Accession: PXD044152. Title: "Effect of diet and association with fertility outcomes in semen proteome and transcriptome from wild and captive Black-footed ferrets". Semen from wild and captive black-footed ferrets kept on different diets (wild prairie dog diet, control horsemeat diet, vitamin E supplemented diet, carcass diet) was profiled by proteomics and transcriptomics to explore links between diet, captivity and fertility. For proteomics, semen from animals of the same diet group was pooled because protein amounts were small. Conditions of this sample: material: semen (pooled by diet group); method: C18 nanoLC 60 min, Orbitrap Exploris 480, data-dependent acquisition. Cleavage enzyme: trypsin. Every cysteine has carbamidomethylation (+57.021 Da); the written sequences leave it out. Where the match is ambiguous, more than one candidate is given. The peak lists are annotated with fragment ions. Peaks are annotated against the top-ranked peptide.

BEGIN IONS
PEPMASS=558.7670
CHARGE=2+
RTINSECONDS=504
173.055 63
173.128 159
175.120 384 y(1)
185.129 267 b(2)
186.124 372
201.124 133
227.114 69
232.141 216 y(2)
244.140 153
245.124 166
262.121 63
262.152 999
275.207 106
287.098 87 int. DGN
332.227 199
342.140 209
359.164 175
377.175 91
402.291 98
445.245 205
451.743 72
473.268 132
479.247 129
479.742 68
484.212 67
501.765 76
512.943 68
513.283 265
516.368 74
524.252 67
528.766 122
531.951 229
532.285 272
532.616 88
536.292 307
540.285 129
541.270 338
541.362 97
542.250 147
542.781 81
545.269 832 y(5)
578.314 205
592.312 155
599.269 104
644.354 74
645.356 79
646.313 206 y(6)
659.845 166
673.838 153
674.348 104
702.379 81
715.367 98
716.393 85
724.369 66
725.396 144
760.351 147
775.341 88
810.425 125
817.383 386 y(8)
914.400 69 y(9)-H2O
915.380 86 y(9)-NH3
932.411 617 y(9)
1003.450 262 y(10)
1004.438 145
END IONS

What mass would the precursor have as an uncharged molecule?
1115.519 Da. Working: subtract the proton mass 1.00728 from the m/z, then multiply by 2.

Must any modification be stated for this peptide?
No modifications to list.

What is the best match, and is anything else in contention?
LADGNTPSEGR, probability 0.99

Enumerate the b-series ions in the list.
b2.

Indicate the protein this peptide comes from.
Galectin-3-binding protein (LGALS3BP, M3YM17, Mustela putorius), residues 26 to 36 (shared; other genes: 1).